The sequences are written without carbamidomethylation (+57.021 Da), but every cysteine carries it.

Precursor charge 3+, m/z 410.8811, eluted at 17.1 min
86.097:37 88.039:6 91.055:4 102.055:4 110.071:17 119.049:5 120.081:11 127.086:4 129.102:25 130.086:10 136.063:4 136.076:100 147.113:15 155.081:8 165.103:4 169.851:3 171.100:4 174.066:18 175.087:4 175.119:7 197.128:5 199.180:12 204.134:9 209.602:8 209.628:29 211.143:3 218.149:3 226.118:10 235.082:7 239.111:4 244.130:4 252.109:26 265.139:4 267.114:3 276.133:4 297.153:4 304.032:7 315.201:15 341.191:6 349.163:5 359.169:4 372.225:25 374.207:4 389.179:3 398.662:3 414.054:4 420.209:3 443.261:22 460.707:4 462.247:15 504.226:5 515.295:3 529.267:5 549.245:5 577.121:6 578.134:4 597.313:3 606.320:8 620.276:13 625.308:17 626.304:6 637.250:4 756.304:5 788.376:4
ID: NHPIYYAGPAK
Confidence: very high
Calculated monoisotopic mass: 1229.6193 Da | Precursor mass error: +1.8 ppm | Explained intensity: 62% | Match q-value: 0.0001 | Protein match: Fumarate hydratase (TGME49_267330, S8EVV6) | Protein positions: 652-662 | Neutral mass: 1229.621 Da | Residues the ladder does not order: N1-H2
Ion assignments: 136.08: Imm-Y, 86.10: Imm-L/I, 252.11: b2, 129.10: y1-18, 372.23: y4, 443.26: y5, 110.07: Imm-H, 625.31: b5, 147.11: y1, 315.20: y3, 462.25: b4, 226.12: internal AGP, 130.09: y1-17, 606.32: y6, 155.08: internal GP, 235.08: b2-17, 349.16: b3, 175.09: b3^2+, 127.09: internal GP-28, 374.21: internal PIY, 788.38: b6, 297.15: internal AGPA, 597.31: a5, 211.14: internal PI, 218.15: y2, 389.18: internal YAGP

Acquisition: The material is from Toxoplasma gondii. Digestion of the proteins employed trypsin. Analysis was carried out on Q Exactive HF.